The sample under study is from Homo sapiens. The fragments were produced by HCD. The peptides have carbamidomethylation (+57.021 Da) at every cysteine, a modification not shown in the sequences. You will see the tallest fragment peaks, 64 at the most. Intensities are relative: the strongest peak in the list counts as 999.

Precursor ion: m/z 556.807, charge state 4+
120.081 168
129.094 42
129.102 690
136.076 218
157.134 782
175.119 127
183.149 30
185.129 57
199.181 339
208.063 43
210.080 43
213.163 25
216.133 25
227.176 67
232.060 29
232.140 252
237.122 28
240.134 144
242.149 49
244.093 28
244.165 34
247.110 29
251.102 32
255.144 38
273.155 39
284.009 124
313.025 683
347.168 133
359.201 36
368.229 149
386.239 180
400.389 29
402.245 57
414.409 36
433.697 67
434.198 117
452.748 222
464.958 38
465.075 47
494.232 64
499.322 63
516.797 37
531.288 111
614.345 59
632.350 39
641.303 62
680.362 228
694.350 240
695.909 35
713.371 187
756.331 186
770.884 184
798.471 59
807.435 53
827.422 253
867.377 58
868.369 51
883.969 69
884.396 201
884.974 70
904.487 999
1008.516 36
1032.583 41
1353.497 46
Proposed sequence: ETVKLLDYTEKPLYENLR (fairly confident, 90%)
Theoretical neutral mass: 2223.1787 Da
Matched intensity: 33%
Bond coverage: 12 of 17
Protein match: Serine/threonine-protein kinase VRK1 (VRK1, Q99986)
Observed mass: 2223.199 Da
Order not fixed by the main ion series: E1-V3, Y8-E10, N16-L17
Peak labels:
* 904.487 = y7
* 827.422 = y13^2
* 694.350 = y5
* 452.748 = y7^2
* 136.076 = imm. Y
* 713.371 = y11^2
* 770.884 = y12^2
* 175.119 = y1
* 531.288 = y4
* 883.969 = y14^2
* 402.245 = y3
* 807.435 = y6
* 1032.583 = y8
* 632.350 = y15^3
* 516.797 = y8^2